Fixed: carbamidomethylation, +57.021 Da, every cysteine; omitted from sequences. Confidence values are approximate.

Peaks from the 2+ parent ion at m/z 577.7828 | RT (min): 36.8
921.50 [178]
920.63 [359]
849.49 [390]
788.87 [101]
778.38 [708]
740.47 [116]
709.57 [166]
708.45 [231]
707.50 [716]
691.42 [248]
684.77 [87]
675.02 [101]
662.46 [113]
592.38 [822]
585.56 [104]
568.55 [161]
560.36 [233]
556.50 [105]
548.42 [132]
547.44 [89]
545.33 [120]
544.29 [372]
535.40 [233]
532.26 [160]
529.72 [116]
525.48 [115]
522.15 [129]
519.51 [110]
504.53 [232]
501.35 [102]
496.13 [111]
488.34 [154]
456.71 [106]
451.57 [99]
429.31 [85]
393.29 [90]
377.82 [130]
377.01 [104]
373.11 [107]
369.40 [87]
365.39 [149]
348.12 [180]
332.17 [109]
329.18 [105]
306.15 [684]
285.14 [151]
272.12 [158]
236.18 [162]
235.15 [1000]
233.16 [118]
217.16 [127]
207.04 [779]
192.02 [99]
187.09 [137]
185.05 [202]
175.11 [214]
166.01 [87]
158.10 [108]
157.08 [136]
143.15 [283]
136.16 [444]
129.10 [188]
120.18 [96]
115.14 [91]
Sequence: AYAAAN[+0.9840]GAAFAR - high
Elemental formula: C51H75N15O16
Monoisotopic mass: 1153.5516 Da
Intensity explained: 54%
Ions assigned:
921.50 [178] <y10+ isotope>
920.63 [359] <y10+>
849.49 [390] <y9+>
788.87 [101] <unassigned>
778.38 [708] <y8+>
740.47 [116] <unassigned>
709.57 [166] <unassigned>
708.45 [231] <y7+ isotope>
707.50 [716] <y7+>
691.42 [248] <b8+>
684.77 [87] <unassigned>
675.02 [101] <unassigned>
662.46 [113] <unassigned>
592.38 [822] <y6+>
585.56 [104] <unassigned>
568.55 [161] <unassigned>
560.36 [233] <unassigned>
556.50 [105] <unassigned>
548.42 [132] <unassigned>
547.44 [89] <unassigned>
545.33 [120] <unassigned>
544.29 [372] <unassigned>
535.40 [233] <y5+>
532.26 [160] <unassigned>
529.72 [116] <unassigned>
525.48 [115] <unassigned>
522.15 [129] <unassigned>
519.51 [110] <unassigned>
504.53 [232] <unassigned>
501.35 [102] <unassigned>
496.13 [111] <unassigned>
488.34 [154] <unassigned>
456.71 [106] <unassigned>
451.57 [99] <unassigned>
429.31 [85] <unassigned>
393.29 [90] <y3+>
377.82 [130] <unassigned>
377.01 [104] <unassigned>
373.11 [107] <unassigned>
369.40 [87] <unassigned>
365.39 [149] <unassigned>
348.12 [180] <unassigned>
332.17 [109] <unassigned>
329.18 [105] <unassigned>
306.15 [684] <b3+>
285.14 [151] <unassigned>
272.12 [158] <unassigned>
236.18 [162] <unassigned>
235.15 [1000] <b2+>
233.16 [118] <unassigned>
217.16 [127] <b2-H2O+>
207.04 [779] <a2+>
192.02 [99] <unassigned>
187.09 [137] <unassigned>
185.05 [202] <unassigned>
175.11 [214] <y1+>
166.01 [87] <unassigned>
158.10 [108] <unassigned>
157.08 [136] <y1-H2O+>
143.15 [283] <unassigned>
136.16 [444] <immonium Y>
129.10 [188] <unassigned>
120.18 [96] <immonium F>
115.14 [91] <unassigned>

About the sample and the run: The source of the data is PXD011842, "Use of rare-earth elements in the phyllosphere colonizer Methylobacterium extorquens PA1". The analysed material came from Methylorubrum extorquens PA1. Conditions of this sample: strain: PA1; material: bacterial cells. Proteolysis was carried out with trypsin. MS2 spectra: HCD, acquired on Orbitrap Fusion. The fragment scans are low resolution (about ±0.5 m/z).